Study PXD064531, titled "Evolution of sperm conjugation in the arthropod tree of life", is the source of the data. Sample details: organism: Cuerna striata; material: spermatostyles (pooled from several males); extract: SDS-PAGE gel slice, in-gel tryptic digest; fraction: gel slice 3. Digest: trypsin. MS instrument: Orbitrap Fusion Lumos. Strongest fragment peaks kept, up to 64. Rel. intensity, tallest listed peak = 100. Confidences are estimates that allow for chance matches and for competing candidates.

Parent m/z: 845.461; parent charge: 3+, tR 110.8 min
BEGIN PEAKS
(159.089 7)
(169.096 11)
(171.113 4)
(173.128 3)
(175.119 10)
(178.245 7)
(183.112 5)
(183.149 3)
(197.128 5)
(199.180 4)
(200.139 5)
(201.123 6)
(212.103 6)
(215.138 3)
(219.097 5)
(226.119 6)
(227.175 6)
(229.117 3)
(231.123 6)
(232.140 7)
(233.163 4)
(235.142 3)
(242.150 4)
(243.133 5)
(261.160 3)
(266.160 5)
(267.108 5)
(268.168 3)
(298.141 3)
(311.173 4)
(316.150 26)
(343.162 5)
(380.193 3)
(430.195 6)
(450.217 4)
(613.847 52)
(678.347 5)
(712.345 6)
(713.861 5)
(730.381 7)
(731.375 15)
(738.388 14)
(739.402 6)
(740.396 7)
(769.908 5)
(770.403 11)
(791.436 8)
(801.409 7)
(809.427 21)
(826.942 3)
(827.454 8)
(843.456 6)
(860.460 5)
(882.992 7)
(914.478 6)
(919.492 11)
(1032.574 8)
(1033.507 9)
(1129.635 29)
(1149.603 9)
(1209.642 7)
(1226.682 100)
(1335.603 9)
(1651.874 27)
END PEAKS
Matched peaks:
m/z 219.097: y2
m/z 316.150: y3
m/z 430.195: y4
m/z 770.403: y7
m/z 266.160: b2
m/z 738.388: b6
m/z 809.427: b7
m/z 1149.603: b10
m/z 769.908: b13 2+
m/z 1651.874: b14
m/z 882.992: b15 2+
m/z 298.141: y3-H2O
m/z 791.436: b7-H2O
m/z 380.193: HEI internal
m/z 730.381: PDKEFI internal
ID: KHEIMVAPDKEFILIVIQNPAE
ID confidence: 90%
Modified residues: none | Chemical formula: C116H188N28O33S | Calculated mass: 2533.3614 Da | Matched intensity: 26% | Bonds covered: 10 of 21 | Protein: Roadblock/LAMTOR2 domain-containing protein (g.1223, A0A1B6F9X3) | Residues: 92-113 | Precursor neutral mass: 2533.361 Da